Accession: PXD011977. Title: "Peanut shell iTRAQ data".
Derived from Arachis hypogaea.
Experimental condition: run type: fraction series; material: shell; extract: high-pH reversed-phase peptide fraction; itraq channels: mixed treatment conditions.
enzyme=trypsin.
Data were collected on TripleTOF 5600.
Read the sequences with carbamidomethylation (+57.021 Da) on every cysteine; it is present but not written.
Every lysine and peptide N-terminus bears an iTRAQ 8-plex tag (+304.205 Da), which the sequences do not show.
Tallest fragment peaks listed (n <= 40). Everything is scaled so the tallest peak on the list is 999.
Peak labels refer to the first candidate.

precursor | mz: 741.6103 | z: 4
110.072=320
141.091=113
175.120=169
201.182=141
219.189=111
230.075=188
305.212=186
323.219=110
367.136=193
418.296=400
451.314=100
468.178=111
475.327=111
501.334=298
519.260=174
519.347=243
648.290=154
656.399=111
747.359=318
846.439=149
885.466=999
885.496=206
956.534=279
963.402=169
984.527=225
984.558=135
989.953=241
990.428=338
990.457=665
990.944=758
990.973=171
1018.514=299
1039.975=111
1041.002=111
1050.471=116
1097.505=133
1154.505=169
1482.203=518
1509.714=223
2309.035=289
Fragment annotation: 175.120 is y1+, 519.260 is y4+, 648.290 is y5+, 747.359 is y6+, 846.439 is y7+, 1018.514 is y9+, 1509.714 is y13+, 990.457 is y17++, 1039.975 is y18++, 1097.505 is y19++, 1154.505 is y20++, 418.296 is b1+, 519.347 is b2+, 656.399 is b3+, 885.466 is b5+, 984.527 is b6+, 501.334 is b2-H2O+, 1482.203 is prec++, 230.075 is internal-ND, 367.136 is internal-HND, 110.072 is imm(H), 305.212 is tag ion
Ranked matches:
- LTHNDVPEEDRYGN[+0.9840]ATVVENTER 75%
- LTHNDVPEEDRYGNATVVENTER via the M+1 peak 20%
Observed mass: 2962.412 Da